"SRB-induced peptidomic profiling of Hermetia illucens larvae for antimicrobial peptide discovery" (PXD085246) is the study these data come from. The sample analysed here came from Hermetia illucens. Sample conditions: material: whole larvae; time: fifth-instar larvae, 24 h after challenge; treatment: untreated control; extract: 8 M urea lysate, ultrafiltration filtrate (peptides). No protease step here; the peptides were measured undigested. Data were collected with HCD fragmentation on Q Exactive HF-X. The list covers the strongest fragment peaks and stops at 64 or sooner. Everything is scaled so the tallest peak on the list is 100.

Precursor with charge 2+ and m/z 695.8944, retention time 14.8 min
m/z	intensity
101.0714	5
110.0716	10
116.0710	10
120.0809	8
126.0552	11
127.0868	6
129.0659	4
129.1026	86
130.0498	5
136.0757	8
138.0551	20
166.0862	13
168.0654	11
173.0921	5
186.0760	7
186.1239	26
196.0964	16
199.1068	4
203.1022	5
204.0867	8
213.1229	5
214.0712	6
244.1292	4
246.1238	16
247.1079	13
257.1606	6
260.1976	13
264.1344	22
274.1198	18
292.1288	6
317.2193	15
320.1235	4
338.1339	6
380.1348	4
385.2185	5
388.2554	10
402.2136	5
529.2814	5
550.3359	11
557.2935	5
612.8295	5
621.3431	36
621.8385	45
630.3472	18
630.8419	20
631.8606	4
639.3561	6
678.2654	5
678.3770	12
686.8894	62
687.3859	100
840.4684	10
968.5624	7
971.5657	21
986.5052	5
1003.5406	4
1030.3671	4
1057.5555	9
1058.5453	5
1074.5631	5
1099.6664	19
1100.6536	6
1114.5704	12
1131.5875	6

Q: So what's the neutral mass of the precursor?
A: First m/z − 1.00728, then × 2: 1389.774 Da.

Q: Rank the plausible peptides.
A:
1. QYKGQRELAGKL 99%

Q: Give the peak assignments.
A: {"y2 +KL": 260.1976, "y3 +G": 317.2193, "y4 +A": 388.2554, "y9": 971.5657, "y10 +K": 1099.6664, "y10++": 550.3359, "y11++ +Y": 631.8606, "b2 +QY": 292.1288, "b8": 1003.5406, "b9 +A": 1074.5631, "b10 +G": 1131.5875, "b11++ +K": 630.3472, "b2-H2O": 274.1198, "b3-H2O": 402.2136, "b8-NH3": 986.5052, "b9-NH3": 1057.5555, "b9-NH3++": 529.2814, "b10-NH3": 1114.5704, "b10-H2O++": 557.2935, "b11-H2O++": 621.3431, "b11-NH3++": 621.8385, "a1": 101.0714, "a2": 264.1344, "precursor-H2O++": 686.8894, "precursor-NH3++": 687.3859, "int. AG": 129.0659, "int. KG": 186.1239, "int. AGK": 257.1606, "imm(Y)": 136.0757}

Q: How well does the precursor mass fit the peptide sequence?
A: Taking 695.8937 as the calculated m/z, the error equals +1.0 ppm.

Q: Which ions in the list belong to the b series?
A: b2, b8, b9, b10 and b11.

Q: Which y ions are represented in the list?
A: y2, y3, y4, y9, y10 and y11.